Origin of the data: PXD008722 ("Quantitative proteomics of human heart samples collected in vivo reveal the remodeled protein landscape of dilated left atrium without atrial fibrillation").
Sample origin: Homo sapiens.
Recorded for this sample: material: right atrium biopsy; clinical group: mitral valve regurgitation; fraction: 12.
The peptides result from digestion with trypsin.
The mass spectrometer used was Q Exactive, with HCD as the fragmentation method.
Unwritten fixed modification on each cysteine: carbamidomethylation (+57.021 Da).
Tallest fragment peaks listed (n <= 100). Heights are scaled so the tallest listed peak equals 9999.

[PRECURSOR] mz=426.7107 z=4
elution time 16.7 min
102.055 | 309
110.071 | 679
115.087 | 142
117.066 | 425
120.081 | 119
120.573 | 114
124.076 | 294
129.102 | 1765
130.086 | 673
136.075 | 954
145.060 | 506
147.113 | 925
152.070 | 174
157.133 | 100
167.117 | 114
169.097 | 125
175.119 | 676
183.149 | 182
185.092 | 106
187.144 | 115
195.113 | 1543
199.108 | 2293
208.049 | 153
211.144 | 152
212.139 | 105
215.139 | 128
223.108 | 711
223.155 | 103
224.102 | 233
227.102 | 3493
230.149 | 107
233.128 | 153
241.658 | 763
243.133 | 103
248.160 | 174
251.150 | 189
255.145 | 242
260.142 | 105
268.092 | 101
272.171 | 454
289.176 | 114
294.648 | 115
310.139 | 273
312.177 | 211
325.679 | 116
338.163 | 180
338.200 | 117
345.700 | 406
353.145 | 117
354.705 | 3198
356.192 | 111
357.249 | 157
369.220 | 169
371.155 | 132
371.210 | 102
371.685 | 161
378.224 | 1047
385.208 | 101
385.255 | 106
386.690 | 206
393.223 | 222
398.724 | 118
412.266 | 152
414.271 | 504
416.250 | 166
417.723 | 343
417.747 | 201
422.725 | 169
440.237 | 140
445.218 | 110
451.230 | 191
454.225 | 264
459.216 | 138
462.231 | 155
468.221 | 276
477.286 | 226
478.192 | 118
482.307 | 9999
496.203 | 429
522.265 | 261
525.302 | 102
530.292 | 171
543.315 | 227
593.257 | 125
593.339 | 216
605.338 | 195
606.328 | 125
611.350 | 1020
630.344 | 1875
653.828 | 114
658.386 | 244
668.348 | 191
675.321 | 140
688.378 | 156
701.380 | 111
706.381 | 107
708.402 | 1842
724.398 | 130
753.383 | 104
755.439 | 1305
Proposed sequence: HLAEHSPYYEAMKK
ID confidence: probable, 90%
Mods: none; Formula: C77H114N20O22S; Theoretical neutral mass: 1702.8137 Da; Error: -0.0 ppm; Explained intensity: 18%; Source protein: Heat shock protein 75 kDa, mitochondrial (TRAP1, Q12931); Species: Homo sapiens; Residues the ladder does not order: H1-L2, A3-E4, A11-K13
Assigned peaks: 102.055 is imm(E); 110.071 is imm(H); 129.102 is y(1)-H2O+; 130.086 is y(1)-NH3+; 136.075 is imm(Y); 147.113 is y(1)+; 195.113 is y(3)-NH3++; 223.155 is a(2)+; 251.150 is b(2)+; 294.648 is b(5)++; 338.163 is b(6)++; 386.690 is b(7)++; 451.230 is b(4)+; 459.216 is b(8)-H2O++; 468.221 is b(8)++; 477.286 is y(4)+; 606.328 is y(5)+; 675.321 is b(6)+
Further peaks fit a co-eluting peptide: GSPEPLPR [z=2] - 145.060 is b(2)+; 175.119 is y(1)+; 272.171 is y(2)+; 371.155 is b(4)+; 385.255 is y(3)+; 482.307 is y(4)+; 611.350 is y(5)+; 708.402 is y(6)+